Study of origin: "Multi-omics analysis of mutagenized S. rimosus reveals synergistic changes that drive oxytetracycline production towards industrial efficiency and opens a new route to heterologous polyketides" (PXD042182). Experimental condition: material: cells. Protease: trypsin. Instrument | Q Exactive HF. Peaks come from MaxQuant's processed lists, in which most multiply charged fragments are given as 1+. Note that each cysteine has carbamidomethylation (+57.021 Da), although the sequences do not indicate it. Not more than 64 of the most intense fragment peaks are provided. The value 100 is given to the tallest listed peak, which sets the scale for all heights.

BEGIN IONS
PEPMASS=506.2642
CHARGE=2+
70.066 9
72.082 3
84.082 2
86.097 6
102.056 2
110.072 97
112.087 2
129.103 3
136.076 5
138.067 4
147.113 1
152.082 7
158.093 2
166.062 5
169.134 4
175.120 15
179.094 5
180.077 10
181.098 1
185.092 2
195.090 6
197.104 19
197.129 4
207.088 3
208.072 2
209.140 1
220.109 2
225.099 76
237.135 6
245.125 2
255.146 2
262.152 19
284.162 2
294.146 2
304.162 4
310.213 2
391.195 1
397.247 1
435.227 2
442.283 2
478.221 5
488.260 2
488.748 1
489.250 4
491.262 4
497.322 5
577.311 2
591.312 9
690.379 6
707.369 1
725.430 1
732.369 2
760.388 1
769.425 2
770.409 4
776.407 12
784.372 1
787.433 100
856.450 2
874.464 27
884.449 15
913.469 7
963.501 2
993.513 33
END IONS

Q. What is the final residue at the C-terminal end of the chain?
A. That is arginine (R).

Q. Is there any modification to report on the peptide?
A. Modifications to report: none.

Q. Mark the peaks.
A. 175.12: y1 | 262.15: y2 | 391.20: y3 | 591.31: y5 | 690.38: y6 | 787.43: y7 | 874.46: y8 | 225.10: b2 | 158.09: y1-NH3 | 245.13: y2-NH3 | 769.43: y7-H2O | 770.41: y7-NH3 | 856.45: y8-H2O | 207.09: b2-H2O | 732.37: b7-H2O | 197.10: a2 | 169.13: int(PV-CO) | 185.09: int(SP) | 197.13: int(PV) | 284.16: int(SPV) | 310.21: int(PVL) | 397.25: int(SPVL) | 70.07: imm(P) | 72.08: imm(V) | 86.10: imm(L/I) | 102.06: imm(E) | 110.07: imm(H) | 112.09: imm(R-NH3)

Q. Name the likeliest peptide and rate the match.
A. HSPVLSESR
Estimated confidence: 99%
Runners-up: none